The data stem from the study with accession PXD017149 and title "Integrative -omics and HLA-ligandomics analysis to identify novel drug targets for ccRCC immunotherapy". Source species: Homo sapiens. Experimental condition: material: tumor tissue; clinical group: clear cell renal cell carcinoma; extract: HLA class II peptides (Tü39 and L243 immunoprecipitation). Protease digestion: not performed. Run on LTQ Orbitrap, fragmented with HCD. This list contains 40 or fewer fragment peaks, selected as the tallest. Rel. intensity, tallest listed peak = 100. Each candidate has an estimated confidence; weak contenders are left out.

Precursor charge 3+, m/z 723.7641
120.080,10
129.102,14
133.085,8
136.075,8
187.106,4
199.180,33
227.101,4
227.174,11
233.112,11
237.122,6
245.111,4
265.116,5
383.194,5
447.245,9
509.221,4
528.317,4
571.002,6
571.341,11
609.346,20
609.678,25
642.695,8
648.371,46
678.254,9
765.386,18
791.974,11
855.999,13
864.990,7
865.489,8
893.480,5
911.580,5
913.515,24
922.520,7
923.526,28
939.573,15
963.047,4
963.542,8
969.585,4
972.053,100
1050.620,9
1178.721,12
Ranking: {"ILPPTRPTDKPLRLPLQDV": "90%"}
Chemical formula: C99H169N27O27 | Error: +1.1 ppm | Share of listed intensity explained: 48% | Bonds covered: 5 of 18 | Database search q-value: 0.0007 | Precursor neutral mass: 2168.270 Da | Stretches of unproven order: P4-D9, P11-Q17, D18-V19
Fragment assignments: 233.11 is y2; 1050.62 is y9; 1178.72 is y10; 923.53 is y16++; 972.05 is y17++; 648.37 is y17+++; 227.17 is b2; 963.05 is y17-H2O++; 963.54 is y17-NH3++; 199.18 is a2